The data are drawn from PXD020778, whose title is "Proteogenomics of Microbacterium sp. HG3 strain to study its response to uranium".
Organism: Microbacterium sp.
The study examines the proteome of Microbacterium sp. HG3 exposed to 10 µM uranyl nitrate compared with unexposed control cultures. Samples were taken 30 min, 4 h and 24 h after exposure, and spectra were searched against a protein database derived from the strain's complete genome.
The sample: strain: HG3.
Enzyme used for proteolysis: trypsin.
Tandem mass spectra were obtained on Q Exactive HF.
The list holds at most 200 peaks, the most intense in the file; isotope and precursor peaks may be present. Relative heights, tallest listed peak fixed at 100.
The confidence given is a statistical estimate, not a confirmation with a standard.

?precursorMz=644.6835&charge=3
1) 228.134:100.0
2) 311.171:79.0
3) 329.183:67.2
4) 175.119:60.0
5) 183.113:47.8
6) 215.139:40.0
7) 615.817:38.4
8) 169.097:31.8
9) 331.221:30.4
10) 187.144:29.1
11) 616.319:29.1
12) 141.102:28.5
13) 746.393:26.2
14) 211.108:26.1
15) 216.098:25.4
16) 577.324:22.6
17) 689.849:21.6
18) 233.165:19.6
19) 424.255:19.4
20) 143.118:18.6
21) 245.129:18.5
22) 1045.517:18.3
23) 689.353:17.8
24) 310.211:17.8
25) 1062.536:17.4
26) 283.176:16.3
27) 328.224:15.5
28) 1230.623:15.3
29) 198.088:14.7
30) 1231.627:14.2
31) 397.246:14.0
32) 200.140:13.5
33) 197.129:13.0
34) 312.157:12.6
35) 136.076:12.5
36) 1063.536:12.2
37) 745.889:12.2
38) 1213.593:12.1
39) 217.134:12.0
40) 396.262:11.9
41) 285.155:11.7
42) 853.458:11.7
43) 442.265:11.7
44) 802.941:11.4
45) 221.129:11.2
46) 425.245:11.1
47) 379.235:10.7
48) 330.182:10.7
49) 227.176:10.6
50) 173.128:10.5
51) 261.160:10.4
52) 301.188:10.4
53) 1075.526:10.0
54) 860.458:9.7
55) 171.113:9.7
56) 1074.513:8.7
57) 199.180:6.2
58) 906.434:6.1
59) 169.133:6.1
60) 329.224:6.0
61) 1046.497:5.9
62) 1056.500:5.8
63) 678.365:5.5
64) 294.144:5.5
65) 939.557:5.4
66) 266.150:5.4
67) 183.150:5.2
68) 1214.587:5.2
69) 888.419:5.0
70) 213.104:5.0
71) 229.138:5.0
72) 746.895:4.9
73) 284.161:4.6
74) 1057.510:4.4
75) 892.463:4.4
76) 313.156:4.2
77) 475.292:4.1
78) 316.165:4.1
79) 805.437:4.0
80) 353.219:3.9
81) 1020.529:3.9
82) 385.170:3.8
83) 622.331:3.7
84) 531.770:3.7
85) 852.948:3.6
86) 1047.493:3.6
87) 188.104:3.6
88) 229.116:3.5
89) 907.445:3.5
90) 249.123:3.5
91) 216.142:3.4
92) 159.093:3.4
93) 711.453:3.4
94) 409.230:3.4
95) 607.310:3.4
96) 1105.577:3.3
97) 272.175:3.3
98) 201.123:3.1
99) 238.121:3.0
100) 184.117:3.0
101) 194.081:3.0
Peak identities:
| m/z | ion |
|---|---|
| 141.10 | internal PA-CO |
| 169.10 | internal PA |
| 175.12 | y1 |
| 187.14 | internal TL-CO |
| 188.10 | internal NT-CO |
| 197.13 | internal TL-H2O |
| 198.09 | internal NT-H2O |
| 199.18 | internal LL-CO |
| 200.14 | a2 |
| 211.11 | b2-NH3 |
| 215.14 | internal TL |
| 216.10 | internal NT |
| 216.14 | internal TL isotope |
| 217.13 | internal FP-CO |
| 227.18 | internal LL |
| 228.13 | b2 |
| 229.14 | b2 isotope |
| 233.17 | internal LF-CO |
| 245.13 | internal FP |
| 261.16 | internal LF |
| 266.15 | y4^2+ |
| 301.19 | a3 |
| 310.21 | internal TLL-H2O |
| 311.17 | b3-H2O |
| 312.16 | b3-NH3 |
| 316.17 | internal FPA |
| 328.22 | internal TLL |
| 329.18 | b3 |
| 329.22 | internal TLL isotope |
| 331.22 | y2 |
| 385.17 | internal PSAE |
| 424.26 | b4-H2O |
| 425.25 | b4-NH3 |
| 442.27 | b4 |
| 475.29 | internal TLLF |
| 531.77 | y9^2+ |
| 607.31 | y11-NH3^2+ |
| 615.82 | y11^2+ |
| 616.32 | y11^2+ isotope |
| 678.37 | y5 |
| 689.35 | y12^2+ |
| 689.85 | y12^2+ isotope |
| 745.89 | y13^2+ |
| 852.95 | y15^2+ |
| 1045.52 | y9-NH3 |
| 1062.54 | y9 |
| 1063.54 | y9 isotope |
| 1213.59 | y11-NH3 |
| 1214.59 | y11-NH3 isotope |
| 1230.62 | y11 |
| 1231.63 | y11 isotope |
Hits: {"LNTLLFPAPSAEFAERR": "confident, 99%"}
PTMs: none; Error: +1.1 ppm; Matched intensity: 71%; Bonds covered: 10 of 16; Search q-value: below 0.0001; Order taken from the database: L1-N2, P7-A8, P9-E12, A14-E15